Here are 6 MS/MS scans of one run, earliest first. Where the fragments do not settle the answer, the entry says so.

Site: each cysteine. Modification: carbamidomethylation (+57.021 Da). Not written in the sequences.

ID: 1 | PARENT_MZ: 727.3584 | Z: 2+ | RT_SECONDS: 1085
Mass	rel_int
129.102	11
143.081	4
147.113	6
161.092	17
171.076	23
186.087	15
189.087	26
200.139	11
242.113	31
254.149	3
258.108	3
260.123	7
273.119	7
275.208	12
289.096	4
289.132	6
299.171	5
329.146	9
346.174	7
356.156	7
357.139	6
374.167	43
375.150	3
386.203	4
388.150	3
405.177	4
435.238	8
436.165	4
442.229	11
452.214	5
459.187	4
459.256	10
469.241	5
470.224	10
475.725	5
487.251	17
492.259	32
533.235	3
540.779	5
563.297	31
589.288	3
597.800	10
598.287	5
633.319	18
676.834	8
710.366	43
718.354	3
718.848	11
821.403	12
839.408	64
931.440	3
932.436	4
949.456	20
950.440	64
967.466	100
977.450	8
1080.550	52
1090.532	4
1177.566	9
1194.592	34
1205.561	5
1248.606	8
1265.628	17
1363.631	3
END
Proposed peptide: TSANIQEFAGCKK
Assignment confidence: 99%
Also possible: nothing close
Mass error: -0.6 ppm | Explained intensity: 91% | Bond coverage: 12 of 12 | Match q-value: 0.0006 | Order not shown by the fragments: none
Peak identities: y1-H2O at 129.102 | y1 at 147.113 | a2 at 161.092 | b2-H2O at 171.076 | int. AN at 186.087 | b2 at 189.087 | b3-H2O at 242.113 | int. QE at 258.108 | b3 at 260.123 | int. SAN at 273.119 | y2 at 275.208 | int. AGC at 289.096 | int. CK at 289.132 | int. ANI at 299.171 | a4 at 346.174 | b4-H2O at 356.156 | b4-NH3 at 357.139 | b4 at 374.167 | int. SANI at 386.203 | int. QEF at 405.177 | y3 at 435.238 | int. FAGC at 436.165 | a5 at 459.256 | b5-H2O at 469.241 | b5-NH3 at 470.224 | y8-NH3 2+ at 475.725 | b5 at 487.251 | y4 at 492.259 | y9 2+ at 540.779 | y5 at 563.297 | y10-NH3 2+ at 589.288 | y10 2+ at 597.800 | b6-NH3 at 598.287 | y11 2+ at 633.319 | y12 2+ at 676.834 | y6 at 710.366 | p-H2O 2+ at 718.354 | p-NH3 2+ at 718.848 | y7-H2O at 821.403 | y7 at 839.408 | y8-H2O at 949.456 | y8-NH3 at 950.440 | y8 at 967.466 | y9 at 1080.550 | y10-NH3 at 1177.566 | y10 at 1194.592 | y11-NH3 at 1248.606 | y11 at 1265.628

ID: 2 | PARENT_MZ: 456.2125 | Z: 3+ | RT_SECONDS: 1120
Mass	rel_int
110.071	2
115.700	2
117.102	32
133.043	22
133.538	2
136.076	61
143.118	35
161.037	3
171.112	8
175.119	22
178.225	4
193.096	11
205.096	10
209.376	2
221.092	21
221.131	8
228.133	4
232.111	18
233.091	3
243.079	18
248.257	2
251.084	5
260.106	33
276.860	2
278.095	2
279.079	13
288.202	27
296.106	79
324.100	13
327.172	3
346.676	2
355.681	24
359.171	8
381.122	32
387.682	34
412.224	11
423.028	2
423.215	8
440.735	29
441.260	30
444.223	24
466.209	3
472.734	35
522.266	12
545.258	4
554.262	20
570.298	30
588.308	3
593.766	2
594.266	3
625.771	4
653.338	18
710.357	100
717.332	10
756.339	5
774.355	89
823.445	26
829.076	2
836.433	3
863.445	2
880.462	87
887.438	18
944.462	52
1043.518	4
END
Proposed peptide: VCYGLGM[Oxidation]EH[Oxidation]LR
Assignment confidence: 90%
Also possible: nothing close
Mass error: -0.9 ppm | Explained intensity: 89% | Bond coverage: 9 of 10 | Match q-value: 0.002 | Order not shown by the fragments: V1-C2
Peak identities: imm. H at 110.071 | imm. C(cam) at 133.043 | imm. Y at 136.076 | int. GL-CO at 143.118 | int. GL at 171.112 | y1 at 175.119 | int. YG-CO at 193.096 | int. YG at 221.092 | y3 2+ at 221.131 | int. GLG at 228.133 | a2 at 232.111 | b2 at 260.106 | y2 at 288.202 | int. CY-CO at 296.106 | int. CY at 324.100 | y5-CH4SO 2+ at 327.172 | y6-CH4SO 2+ at 355.681 | y5 2+ at 359.171 | int. CYG at 381.122 | y6 2+ at 387.682 | y7-CH4SO 2+ at 412.224 | y8-CH4SO 2+ at 440.735 | y3 at 441.260 | y7 2+ at 444.223 | y8 2+ at 472.734 | y9-CH4SO 2+ at 522.266 | y9-H2O 2+ at 545.258 | y9 2+ at 554.262 | y4 at 570.298 | y10-NH3 2+ at 625.771 | y5-CH4SO at 653.338 | y6-CH4SO at 710.357 | y5 at 717.332 | y6-H2O at 756.339 | y6 at 774.355 | y7-CH4SO at 823.445 | y8-CH4SO at 880.462 | y7 at 887.438 | y8 at 944.462 | y9-CH4SO at 1043.518

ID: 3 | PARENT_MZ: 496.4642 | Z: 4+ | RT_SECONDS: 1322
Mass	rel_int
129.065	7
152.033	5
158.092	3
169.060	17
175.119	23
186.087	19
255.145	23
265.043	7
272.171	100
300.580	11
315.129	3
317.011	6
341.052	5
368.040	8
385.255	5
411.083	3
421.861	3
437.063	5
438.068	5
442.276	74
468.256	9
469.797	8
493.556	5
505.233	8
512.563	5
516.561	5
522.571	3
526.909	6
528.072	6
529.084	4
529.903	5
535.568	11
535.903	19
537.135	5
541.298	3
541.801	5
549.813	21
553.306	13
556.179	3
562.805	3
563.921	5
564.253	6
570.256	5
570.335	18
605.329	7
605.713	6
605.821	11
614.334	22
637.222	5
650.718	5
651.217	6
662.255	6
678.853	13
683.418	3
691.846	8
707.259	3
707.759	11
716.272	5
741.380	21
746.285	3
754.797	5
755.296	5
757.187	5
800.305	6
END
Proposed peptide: GQECVEECRVLQGLPR + an iron(III) ion in place of three protons (+52.911 Da) (site open)
Assignment confidence: 90%
Also possible: nothing close
Peak identities: a2 at 158.092 | b2-NH3 at 169.060 | y1 at 175.119 | b2 at 186.087 | y2-NH3 at 255.145 | y2 at 272.171 | b3 at 368.040 | y3 at 385.255 | y4 at 442.276 | y8 2+ at 469.797 | b4 at 528.072 | y9-NH3 2+ at 541.298 | y9 2+ at 549.813 | y5-NH3 at 553.306 | y5 at 570.335 | y10-H2O 2+ at 605.329 | y10-NH3 2+ at 605.821 | y10 2+ at 614.334 | b10 2+ at 650.718 | b10 2+ M+1 at 651.217 | y11 2+ at 678.853 | y6 at 683.418 | b11 2+ at 707.259

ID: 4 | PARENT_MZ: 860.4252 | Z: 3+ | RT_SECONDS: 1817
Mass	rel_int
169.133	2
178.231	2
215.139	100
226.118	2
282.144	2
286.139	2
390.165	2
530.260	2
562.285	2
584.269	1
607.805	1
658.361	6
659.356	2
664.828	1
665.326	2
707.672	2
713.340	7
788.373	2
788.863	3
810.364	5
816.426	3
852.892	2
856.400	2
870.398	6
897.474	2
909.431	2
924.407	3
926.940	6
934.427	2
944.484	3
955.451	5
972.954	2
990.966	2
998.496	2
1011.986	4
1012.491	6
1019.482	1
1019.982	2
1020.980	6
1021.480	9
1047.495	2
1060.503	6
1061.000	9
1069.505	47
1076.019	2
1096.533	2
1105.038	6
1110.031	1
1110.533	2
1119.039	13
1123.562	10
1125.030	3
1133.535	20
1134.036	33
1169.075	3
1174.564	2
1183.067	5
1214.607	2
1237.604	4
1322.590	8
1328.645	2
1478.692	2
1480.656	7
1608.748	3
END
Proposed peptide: GAPPSTFKGTPTAENPEYLGLDVPV plus a sodium ion in place of a proton (+21.982 Da), site not determined
Assignment confidence: 40%
Also possible: another sequence or form [60%]
Peak identities: y2 at 215.139 | b3 at 226.118 | int. PPS at 282.144 | int. PST at 286.139 | int. PPSTF at 530.260 | b17 2+ at 852.892 | b18 2+ at 934.427 | b10 at 944.484 | b19 2+ at 990.966 | b20 2+ at 1019.482 | b20 2+ M+1 at 1019.982 | b21 2+ at 1076.019 | y10 at 1123.562 | b22-NH3 2+ at 1125.030 | b22 2+ at 1133.535 | b22 2+ M+1 at 1134.036 | b23-NH3 2+ at 1174.564 | b23 2+ at 1183.067 | y11 at 1237.604

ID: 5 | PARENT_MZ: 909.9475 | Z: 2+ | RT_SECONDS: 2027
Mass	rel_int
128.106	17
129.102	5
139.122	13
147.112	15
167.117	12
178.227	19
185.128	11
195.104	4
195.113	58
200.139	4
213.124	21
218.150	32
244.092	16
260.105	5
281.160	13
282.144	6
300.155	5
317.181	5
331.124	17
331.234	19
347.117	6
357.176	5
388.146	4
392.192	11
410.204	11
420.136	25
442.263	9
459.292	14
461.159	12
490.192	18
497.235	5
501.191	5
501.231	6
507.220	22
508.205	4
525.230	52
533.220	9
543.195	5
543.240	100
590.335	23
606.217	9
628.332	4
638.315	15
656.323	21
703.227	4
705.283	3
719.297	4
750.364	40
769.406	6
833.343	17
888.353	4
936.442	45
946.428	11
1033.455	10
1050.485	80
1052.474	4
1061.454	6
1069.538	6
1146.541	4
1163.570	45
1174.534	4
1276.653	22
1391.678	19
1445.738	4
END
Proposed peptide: [Acetyl]-LGSQDLLNWCMQIAK
Assignment confidence: 65%
Also possible: another sequence or form [35%]
Peak identities: a1 at 128.106 | y1-H2O at 129.102 | y1 at 147.112 | a2 at 185.128 | b2-H2O at 195.113 | y2-H2O at 200.139 | b2 at 213.124 | y2 at 218.150 | int. QD at 244.092 | int. MQ at 260.105 | b3-H2O at 282.144 | b3 at 300.155 | int. SQD at 331.124 | y3 at 331.234 | int. WC at 347.117 | int. QDL at 357.176 | int. GSQD at 388.146 | b4-H2O at 410.204 | int. CMQ at 420.136 | y4-NH3 at 442.263 | y4 at 459.292 | int. NWC at 461.159 | b5-H2O at 525.230 | int. CMQI at 533.220 | b5 at 543.240 | y5 at 590.335 | int. WCMQ at 606.217 | a6 at 628.332 | b6-H2O at 638.315 | b6 at 656.323 | y6 at 750.364 | b7 at 769.406 | y7 at 936.442 | y8-NH3 at 1033.455 | y8 at 1050.485 | b9 at 1069.538 | y9-NH3 at 1146.541 | y9 at 1163.570 | y10 at 1276.653 | y11 at 1391.678

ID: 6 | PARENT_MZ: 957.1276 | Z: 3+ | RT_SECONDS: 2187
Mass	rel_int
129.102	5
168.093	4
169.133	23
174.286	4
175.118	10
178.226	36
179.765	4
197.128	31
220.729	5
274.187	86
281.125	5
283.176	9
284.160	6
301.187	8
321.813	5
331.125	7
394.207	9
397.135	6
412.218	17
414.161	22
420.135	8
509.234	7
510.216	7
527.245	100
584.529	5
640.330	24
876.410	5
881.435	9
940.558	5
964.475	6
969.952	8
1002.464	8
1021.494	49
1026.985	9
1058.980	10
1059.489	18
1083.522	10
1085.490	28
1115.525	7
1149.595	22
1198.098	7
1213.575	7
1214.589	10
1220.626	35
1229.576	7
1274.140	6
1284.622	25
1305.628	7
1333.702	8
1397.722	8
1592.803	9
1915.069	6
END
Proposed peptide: [Delta:H(2)C(2)]-LGSQDLLNWCMQIAKGM[Oxidation]SYLEDVR
Assignment confidence: 90%
Also possible: nothing close
Mass error: +0.0 ppm | Explained intensity: 77% | Bond coverage: 12 of 23 | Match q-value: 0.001 | Order not shown by the fragments: L1-G2, N8-C10, M11-I13, A14-K15, G16-M17, S18-D22
Peak identities: a2 at 169.133 | y1 at 175.118 | b2 at 197.128 | y2 at 274.187 | b3 at 284.160 | int. SQD at 331.125 | b4-H2O at 394.207 | b4 at 412.218 | int. CMQ at 420.135 | b5-H2O at 509.234 | b5-NH3 at 510.216 | b5 at 527.245 | b6 at 640.330 | y7 at 881.435 | y8-CH4SO at 964.475 | y9-CH4SO at 1021.494 | y17-CH4SO 2+ at 1026.985 | y17 2+ at 1058.980 | y17 2+ M+1 at 1059.489 | y18-CH4SO 2+ at 1083.522 | y9 at 1085.490 | y18 2+ at 1115.525 | y10-CH4SO at 1149.595 | b10 at 1213.575 | b10 M+1 at 1214.589 | y11-CH4SO at 1220.626 | y20 2+ at 1229.576 | y11 at 1284.622 | y12-CH4SO at 1333.702 | y14-CH4SO at 1592.803

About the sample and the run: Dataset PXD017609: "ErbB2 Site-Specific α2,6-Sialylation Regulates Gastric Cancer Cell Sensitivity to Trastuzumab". The sample is from Homo sapiens. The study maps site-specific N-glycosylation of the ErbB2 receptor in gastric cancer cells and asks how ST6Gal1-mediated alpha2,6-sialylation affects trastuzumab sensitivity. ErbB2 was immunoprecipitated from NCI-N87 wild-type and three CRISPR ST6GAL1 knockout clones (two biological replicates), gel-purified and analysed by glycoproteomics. Enzyme: trypsin. Instrument = Orbitrap Fusion; fragmentation = HCD.